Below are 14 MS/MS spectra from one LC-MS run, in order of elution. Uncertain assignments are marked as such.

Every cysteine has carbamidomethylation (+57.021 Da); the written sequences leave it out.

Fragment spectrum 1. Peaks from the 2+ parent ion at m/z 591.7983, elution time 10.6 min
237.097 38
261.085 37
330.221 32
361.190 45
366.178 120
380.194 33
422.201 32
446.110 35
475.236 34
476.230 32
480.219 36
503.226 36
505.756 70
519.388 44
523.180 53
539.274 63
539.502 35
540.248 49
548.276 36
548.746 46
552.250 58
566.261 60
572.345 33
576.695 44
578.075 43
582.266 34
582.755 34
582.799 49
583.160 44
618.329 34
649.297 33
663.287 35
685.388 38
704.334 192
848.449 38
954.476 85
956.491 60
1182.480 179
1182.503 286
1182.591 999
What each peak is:
| m/z | ion |
|---|---|
| 422.201 | y4+ |
| 704.334 | y7+ +NPA |
| 954.476 | y9+ +HL |
| 366.178 | b3+ +LDH |
| 475.236 | y5-H2O+ |
| 582.799 | precursor-H2O++ |
| 1182.591 | precursor+ |
Matches:
* LDHLNPAGSMK | fairly confident, 90%
Error: -3.6 ppm | Observed mass: 1181.582 Da

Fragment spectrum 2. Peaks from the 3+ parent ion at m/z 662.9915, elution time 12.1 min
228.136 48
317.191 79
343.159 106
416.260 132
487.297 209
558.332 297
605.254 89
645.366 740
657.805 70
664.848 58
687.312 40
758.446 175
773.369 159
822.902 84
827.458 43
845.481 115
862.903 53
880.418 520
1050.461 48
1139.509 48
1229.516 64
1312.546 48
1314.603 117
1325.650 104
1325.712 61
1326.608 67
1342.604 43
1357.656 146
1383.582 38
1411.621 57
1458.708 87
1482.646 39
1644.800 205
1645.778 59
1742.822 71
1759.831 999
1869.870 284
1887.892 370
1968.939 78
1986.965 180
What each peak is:
| m/z | ion |
|---|---|
| 317.191 | y3+ +AAR |
| 416.260 | y4+ +V |
| 487.297 | y5+ +A |
| 558.332 | y6+ +A |
| 645.366 | y7+ +S |
| 758.446 | y8+ +L |
| 845.481 | y9+ +S |
| 1357.656 | y14+ |
| 1458.708 | y15+ +T |
| 773.369 | y16++ +S |
| 1644.800 | y17+ +V |
| 822.902 | y17++ |
| 1759.831 | y18+ +D |
| 880.418 | y18++ |
| 1887.892 | y19+ +Q |
| 228.136 | b2+ +VQ |
| 343.159 | b3+ +D |
| 1229.516 | b12+ |
| 1342.604 | b13+ +L |
| 1742.822 | y18-NH3+ |
| 1869.870 | y19-H2O+ |
| 1411.621 | b14-H2O+ |
| 1482.646 | b15-H2O+ |
| 862.903 | b18-NH3++ |
| 1314.603 | a13+ |
| 1986.965 | precursor+ |
Matches:
* VQDVSTHGTGCSLSAAVAAR | confident, 99%
Error: -3.1 ppm | Observed mass: 1985.953 Da

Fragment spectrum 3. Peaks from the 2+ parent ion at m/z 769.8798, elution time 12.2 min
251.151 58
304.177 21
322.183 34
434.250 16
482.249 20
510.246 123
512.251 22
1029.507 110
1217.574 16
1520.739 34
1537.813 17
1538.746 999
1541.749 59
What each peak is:
| m/z | ion |
|---|---|
| 1029.507 | y9+ |
| 1217.574 | y11+ +GM |
| 251.151 | b2+ +HL |
| 322.183 | b3+ +A |
| 510.246 | b5+ +GM |
| 304.177 | b3-H2O+ |
| 1538.746 | precursor+ |
Matches:
* HLAGMPPTEEEISK | tentative, 60%
Observed mass: 1537.745 Da

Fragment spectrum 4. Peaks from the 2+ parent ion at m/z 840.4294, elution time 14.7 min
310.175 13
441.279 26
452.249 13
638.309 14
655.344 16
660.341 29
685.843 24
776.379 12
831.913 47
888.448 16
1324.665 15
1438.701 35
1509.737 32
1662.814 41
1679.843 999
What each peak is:
| m/z | ion |
|---|---|
| 310.175 | y2+ +YK |
| 660.341 | y6+ |
| 888.448 | y8+ +LD |
| 1324.665 | y12+ |
| 1438.701 | y13+ +N |
| 1509.737 | y14+ +A |
| 655.344 | b7+ |
| 685.843 | b14++ |
| 452.249 | b5-NH3+ |
| 638.309 | b7-NH3+ |
| 831.913 | precursor-NH3++ |
| 1679.843 | precursor+ |
Matches:
* GLANLDAHLDAAAHYK | fairly confident, 90%
Error: +0.9 ppm | Observed mass: 1678.844 Da

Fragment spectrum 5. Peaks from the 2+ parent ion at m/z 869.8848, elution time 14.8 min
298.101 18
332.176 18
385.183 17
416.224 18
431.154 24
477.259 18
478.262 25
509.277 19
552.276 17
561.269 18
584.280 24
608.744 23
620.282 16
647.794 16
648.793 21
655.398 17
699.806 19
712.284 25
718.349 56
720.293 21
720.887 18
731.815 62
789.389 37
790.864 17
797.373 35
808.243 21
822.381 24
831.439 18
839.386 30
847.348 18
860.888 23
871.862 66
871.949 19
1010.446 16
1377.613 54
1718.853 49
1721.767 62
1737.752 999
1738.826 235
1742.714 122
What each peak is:
| m/z | ion |
|---|---|
| 712.284 | b5+ |
| 620.282 | y5-NH3+ |
| 1010.446 | y8-NH3+ |
| 860.888 | precursor-H2O++ |
Matches:
* MWQEHLYNM(+15.99)DSLR | tentative, 55%
* M(+15.99)WQEHLYNMDSLR | doubtful, 5%
Observed mass: 1737.755 Da

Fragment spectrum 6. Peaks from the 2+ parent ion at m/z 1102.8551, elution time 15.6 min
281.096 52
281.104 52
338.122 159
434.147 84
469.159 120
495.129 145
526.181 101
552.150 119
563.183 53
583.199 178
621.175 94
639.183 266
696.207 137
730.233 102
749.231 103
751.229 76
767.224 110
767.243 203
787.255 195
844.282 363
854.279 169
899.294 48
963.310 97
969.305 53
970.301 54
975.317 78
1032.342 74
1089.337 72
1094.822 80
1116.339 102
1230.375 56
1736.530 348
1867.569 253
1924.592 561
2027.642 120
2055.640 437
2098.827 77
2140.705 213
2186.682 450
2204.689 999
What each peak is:
| m/z | ion |
|---|---|
| 281.096 | y2+ +MM |
| 338.122 | y3+ +G |
| 469.159 | y4+ +M |
| 526.181 | y5+ +G |
| 583.199 | y6+ +G |
| 730.233 | y7+ +M(+15.99) |
| 787.255 | y8+ +G |
| 844.282 | y9+ +G |
| 975.317 | y10+ +M |
| 1032.342 | y11+ +G |
| 495.129 | b4+ |
| 552.150 | b5+ +G |
| 639.183 | b6+ +S |
| 696.207 | b7+ +G |
| 767.243 | b8+ +A |
| 854.279 | b9+ +S |
| 969.305 | b10+ +D |
| 1116.339 | b11+ +M(+15.99) |
| 1230.375 | b13+ +GG |
| 1736.530 | b19+ |
| 1867.569 | b20+ +M |
| 1924.592 | b21+ +G |
| 2055.640 | b22+ +M |
| 621.175 | b6-H2O+ |
| 749.231 | b8-H2O+ |
| 2027.642 | a22+ |
| 2204.689 | precursor+ |
| 970.301 | b10+ isotope |
Matches:
* SCSCGSGASDM(+15.99)GGMGGM(+15.99)GGMGMM | confident, 99%
Error: +2.6 ppm | Observed mass: 2203.696 Da

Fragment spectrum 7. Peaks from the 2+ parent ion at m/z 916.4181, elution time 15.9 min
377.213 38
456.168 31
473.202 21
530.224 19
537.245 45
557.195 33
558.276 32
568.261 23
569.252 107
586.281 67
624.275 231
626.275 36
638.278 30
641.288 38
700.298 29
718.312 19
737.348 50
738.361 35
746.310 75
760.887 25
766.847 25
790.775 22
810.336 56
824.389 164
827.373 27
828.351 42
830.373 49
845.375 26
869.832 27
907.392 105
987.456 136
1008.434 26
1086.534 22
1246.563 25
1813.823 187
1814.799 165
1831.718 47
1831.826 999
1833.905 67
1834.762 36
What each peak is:
| m/z | ion |
|---|---|
| 377.213 | y3+ +TTR |
| 537.245 | y4+ +C |
| 624.275 | y5+ +S |
| 737.348 | y6+ +I |
| 824.389 | y7+ +S |
| 987.456 | y8+ +Y |
| 1086.534 | y9+ +V |
| 1246.563 | y10+ +C |
| 830.373 | y14++ |
| 473.202 | b5+ |
| 586.281 | b6+ +L |
| 746.310 | b7+ +C |
| 845.375 | b8+ +V |
| 1008.434 | b9+ +Y |
| 456.168 | b5-NH3+ |
| 568.261 | b6-H2O+ |
| 569.252 | b6-NH3+ |
| 827.373 | b8-H2O+ |
| 828.351 | b8-NH3+ |
| 718.312 | a7+ |
| 1831.826 | precursor+ |
Matches:
* ATENGLCVYSISCTTR | confident, 99%
Error: -1.3 ppm | Observed mass: 1830.822 Da

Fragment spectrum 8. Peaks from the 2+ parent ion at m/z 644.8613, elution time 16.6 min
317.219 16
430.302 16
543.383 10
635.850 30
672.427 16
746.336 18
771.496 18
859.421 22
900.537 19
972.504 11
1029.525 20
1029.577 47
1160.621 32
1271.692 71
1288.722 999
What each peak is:
| m/z | ion |
|---|---|
| 317.219 | y3+ +GIK |
| 430.302 | y4+ +I |
| 543.383 | y5+ +I |
| 672.427 | y6+ +E |
| 771.496 | y7+ +V |
| 900.537 | y8+ +E |
| 1029.577 | y9+ +E |
| 1160.621 | y10+ +M |
| 746.336 | b6+ |
| 859.421 | b7+ +I |
| 972.504 | b8+ +I |
| 1029.525 | b9+ +G |
| 635.850 | precursor-H2O++ |
| 1288.722 | precursor+ |
Matches:
* KMEEVEIIGIK | confident, 99%
Error: -2.2 ppm | Observed mass: 1287.708 Da

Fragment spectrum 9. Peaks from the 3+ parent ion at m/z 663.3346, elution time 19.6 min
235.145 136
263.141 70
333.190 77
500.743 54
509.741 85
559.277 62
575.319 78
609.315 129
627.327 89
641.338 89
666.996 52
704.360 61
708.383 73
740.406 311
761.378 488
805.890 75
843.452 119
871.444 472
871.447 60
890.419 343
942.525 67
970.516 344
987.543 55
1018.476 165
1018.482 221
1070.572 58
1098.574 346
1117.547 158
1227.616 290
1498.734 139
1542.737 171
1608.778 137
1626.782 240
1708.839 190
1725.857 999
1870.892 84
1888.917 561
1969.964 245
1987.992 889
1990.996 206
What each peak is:
| m/z | ion |
|---|---|
| 333.190 | y2+ +WK |
| 575.319 | y4+ +EL |
| 704.360 | y5+ +E |
| 761.378 | y6+ +G |
| 890.419 | y7+ +E |
| 1018.482 | y8+ +Q |
| 509.741 | y8++ |
| 1117.547 | y9+ +V |
| 559.277 | y9++ |
| 1498.734 | y12+ +HLM |
| 1626.782 | y13+ +Q |
| 1725.857 | y14+ +V |
| 1888.917 | y15+ +Y |
| 263.141 | b2+ +VY |
| 627.327 | b5+ +VQH |
| 740.406 | b6+ +L |
| 871.447 | b7+ +M |
| 970.516 | b8+ +V |
| 1098.574 | b9+ +Q |
| 1227.616 | b10+ +E |
| 1542.737 | b13+ +GEE |
| 500.743 | y8-H2O++ |
| 1608.778 | y13-H2O+ |
| 1708.839 | y14-NH3+ |
| 1870.892 | y15-H2O+ |
| 609.315 | b5-H2O+ |
| 235.145 | a2+ |
| 843.452 | a7+ |
| 942.525 | a8+ |
| 1070.572 | a9+ |
| 1987.992 | precursor+ |
Matches:
* VYVQHLMVQEGEELWK | confident, 99%
Error: -2.7 ppm | Observed mass: 1986.982 Da

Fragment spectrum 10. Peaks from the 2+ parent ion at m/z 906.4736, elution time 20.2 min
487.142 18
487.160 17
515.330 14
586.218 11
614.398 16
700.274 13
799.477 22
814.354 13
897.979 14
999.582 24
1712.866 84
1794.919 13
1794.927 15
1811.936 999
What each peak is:
| m/z | ion |
|---|---|
| 515.330 | y5+ |
| 614.398 | y6+ +V |
| 799.477 | y8+ +GQ |
| 999.582 | y10+ +SL |
| 1712.866 | y17+ |
| 586.218 | b5+ |
| 700.274 | b7+ +GG |
| 897.979 | precursor-NH3++ |
| 1811.936 | precursor+ |
Matches:
* VPCNDGGISLGQVAAVVR | fairly confident, 90%
Error: -1.8 ppm | Observed mass: 1810.933 Da

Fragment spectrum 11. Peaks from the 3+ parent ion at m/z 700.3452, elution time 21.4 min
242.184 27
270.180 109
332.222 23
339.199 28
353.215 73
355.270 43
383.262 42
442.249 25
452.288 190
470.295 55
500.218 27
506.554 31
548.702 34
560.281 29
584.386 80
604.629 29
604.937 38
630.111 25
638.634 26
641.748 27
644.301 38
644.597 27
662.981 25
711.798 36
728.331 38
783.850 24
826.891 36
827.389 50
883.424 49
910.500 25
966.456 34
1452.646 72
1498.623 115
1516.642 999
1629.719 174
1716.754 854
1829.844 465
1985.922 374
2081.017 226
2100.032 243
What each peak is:
| m/z | ion |
|---|---|
| 560.281 | y5+ |
| 1516.642 | y13+ |
| 1629.719 | y14+ +L |
| 1716.754 | y15+ +S |
| 1829.844 | y16+ +L |
| 1985.922 | y18+ +GV |
| 270.180 | b3+ +IGV |
| 383.262 | b4+ +L |
| 470.295 | b5+ +S |
| 1452.646 | y13-CH4SO+ |
| 1498.623 | y13-H2O+ |
| 452.288 | b5-H2O+ |
| 242.184 | a3+ |
| 355.270 | a4+ |
Matches:
* IGVLSLPSFYADM(+15.99)EGGDRR | fairly confident, 90%
Error: -0.7 ppm | Observed mass: 2098.014 Da

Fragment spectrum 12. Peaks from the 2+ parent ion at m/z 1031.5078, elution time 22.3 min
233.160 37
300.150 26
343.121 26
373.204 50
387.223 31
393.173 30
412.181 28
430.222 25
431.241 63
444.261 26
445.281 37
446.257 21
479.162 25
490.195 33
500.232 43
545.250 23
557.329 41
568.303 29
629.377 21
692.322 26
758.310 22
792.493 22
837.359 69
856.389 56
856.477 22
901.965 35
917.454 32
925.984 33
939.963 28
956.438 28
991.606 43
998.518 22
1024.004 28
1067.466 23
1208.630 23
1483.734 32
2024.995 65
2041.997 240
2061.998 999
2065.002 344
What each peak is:
| m/z | ion |
|---|---|
| 373.204 | y3+ +PEK |
| 557.329 | y5+ +LA |
| 856.477 | y8+ +VEA |
| 430.222 | b5+ |
| 545.250 | b6+ +D |
| 692.322 | b7+ +F |
| 956.438 | b9+ +YT |
| 2061.998 | precursor+ |
Matches:
* LASSADFYTSYVEALAPEK | fairly confident, 90%
Error: +3.3 ppm | Observed mass: 2061.001 Da

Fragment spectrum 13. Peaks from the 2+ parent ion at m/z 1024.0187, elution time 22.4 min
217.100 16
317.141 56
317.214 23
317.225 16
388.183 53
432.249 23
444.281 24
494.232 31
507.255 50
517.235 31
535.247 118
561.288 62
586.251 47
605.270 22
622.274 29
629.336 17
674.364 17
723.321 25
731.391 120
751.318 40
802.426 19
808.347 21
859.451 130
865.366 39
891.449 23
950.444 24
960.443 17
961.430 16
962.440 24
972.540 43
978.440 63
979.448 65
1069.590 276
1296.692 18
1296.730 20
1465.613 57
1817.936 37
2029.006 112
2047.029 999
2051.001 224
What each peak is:
| m/z | ion |
|---|---|
| 317.214 | y3+ +LGK |
| 432.249 | y4+ +D |
| 561.288 | y5+ +E |
| 674.364 | y6+ +L |
| 731.391 | y7+ +G |
| 802.426 | y8+ +A |
| 859.451 | y9+ +G |
| 972.540 | y10+ +I |
| 1069.590 | y11+ +P |
| 1296.730 | y14+ +GGL |
| 1817.936 | y19+ |
| 317.141 | b3+ +TQS |
| 388.183 | b4+ +A |
| 535.247 | b5+ +F |
| 622.274 | b6+ +S |
| 751.318 | b7+ +E |
| 808.347 | b8+ +G |
| 865.366 | b9+ +G |
| 978.440 | b10+ +L |
| 517.235 | b5-H2O+ |
| 960.443 | b10-H2O+ |
| 961.430 | b10-NH3+ |
| 507.255 | a5+ |
| 2047.029 | precursor+ |
| 979.448 | b10+ isotope |
Matches:
* TQSAFSEGGLPIGAGLEDLGK | confident, 99%
Error: -2.0 ppm | Observed mass: 2046.023 Da

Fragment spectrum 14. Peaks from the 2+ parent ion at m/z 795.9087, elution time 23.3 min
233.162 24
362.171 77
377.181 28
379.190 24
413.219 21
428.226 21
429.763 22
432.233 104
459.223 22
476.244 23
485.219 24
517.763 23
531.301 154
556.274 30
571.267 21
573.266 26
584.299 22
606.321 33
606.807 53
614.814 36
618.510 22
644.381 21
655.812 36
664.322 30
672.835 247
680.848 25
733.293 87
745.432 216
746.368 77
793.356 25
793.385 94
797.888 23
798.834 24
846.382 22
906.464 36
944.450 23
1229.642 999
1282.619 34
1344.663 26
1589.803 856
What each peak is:
| m/z | ion |
|---|---|
| 432.233 | y3+ +WAR |
| 531.301 | y4+ +V |
| 644.381 | y5+ +I |
| 745.432 | y6+ +T |
| 429.763 | y7++ +L |
| 1229.642 | y10+ +PNC |
| 1344.663 | y11+ +D |
| 672.835 | y11++ |
| 746.368 | y12++ +F |
| 362.171 | b3+ +VFD |
| 459.223 | b4+ +P |
| 573.266 | b5+ +N |
| 733.293 | b6+ +C |
| 846.382 | b7+ +L |
| 606.321 | y10-H2O++ |
| 606.807 | y10-NH3++ |
| 664.322 | y11-NH3++ |
| 485.219 | int PNCL |
Matches:
* VFDPNCLTIVWAR | confident, 99%
Error: +0.3 ppm | Observed mass: 1589.803 Da

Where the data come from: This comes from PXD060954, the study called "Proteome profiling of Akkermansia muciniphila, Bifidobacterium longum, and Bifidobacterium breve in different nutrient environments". The origin of the sample is Akkermansia muciniphila ATCC BAA-835. Recorded for this sample: strain: ATCC BAA-835; treatment: monoculture; medium: BHI base medium; material: cell pellet; time: 24 h. For digestion, trypsin was used. Acquisition instrument: timsTOF Pro.